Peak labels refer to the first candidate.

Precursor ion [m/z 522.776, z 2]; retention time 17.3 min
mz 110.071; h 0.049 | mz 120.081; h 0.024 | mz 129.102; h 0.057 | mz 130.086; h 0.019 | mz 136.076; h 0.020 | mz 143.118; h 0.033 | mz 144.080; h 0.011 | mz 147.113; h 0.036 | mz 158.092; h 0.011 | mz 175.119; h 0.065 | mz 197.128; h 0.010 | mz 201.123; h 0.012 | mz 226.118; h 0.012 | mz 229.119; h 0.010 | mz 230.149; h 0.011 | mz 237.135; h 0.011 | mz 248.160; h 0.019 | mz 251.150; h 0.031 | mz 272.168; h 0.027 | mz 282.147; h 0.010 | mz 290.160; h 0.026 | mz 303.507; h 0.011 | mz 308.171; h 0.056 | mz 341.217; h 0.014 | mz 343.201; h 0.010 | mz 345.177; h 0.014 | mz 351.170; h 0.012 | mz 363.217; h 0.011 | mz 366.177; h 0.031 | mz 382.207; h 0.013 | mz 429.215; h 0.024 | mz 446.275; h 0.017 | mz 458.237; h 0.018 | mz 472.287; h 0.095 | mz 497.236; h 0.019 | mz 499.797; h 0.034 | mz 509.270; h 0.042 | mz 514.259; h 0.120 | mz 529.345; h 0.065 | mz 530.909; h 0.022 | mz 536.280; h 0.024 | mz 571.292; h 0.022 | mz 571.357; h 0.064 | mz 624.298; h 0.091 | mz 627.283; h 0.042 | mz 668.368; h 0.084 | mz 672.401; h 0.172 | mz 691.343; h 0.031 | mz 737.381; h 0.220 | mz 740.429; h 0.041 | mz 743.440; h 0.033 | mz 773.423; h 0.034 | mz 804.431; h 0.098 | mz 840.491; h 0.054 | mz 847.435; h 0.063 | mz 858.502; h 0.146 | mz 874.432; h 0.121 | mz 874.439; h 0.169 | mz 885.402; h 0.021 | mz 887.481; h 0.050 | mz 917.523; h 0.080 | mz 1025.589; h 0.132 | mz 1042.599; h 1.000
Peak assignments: 147.113 y1; 248.160 y2; 509.270 y4; 624.298 y5; 737.381 y6; 874.439 y7; 308.171 b3; 536.280 b5; 129.102 y1-H2O; 130.086 y1-NH3; 230.149 y2-H2O; 345.177 y3-NH3; 429.215 y7-NH3++; 290.160 b3-H2O; 143.118 a2; 514.259 prec-NH3++; 366.177 int(HLD); 110.071 immonium H; 120.081 immonium F
Best hit: AVHLDFNTK (0.99)
Share of listed intensity explained: 27%
Bonds covered: 6 of 8
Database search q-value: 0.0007
Protein match: Acetohydroxy-acid reductoisomerase (CHLRE_10g434750v5, A8IAT4)
Protein's organism: Chlamydomonas reinhardtii
Precursor neutral mass: 1043.537 Da

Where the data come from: Sample from Chlamydomonas reinhardtii. Experimental condition: material: cells, membrane-enriched pellet; treatment: UV-B; time: 16 h; medium: High Salt Medium. The proteins had been digested by trypsin. These spectra were measured on Q Exactive HF.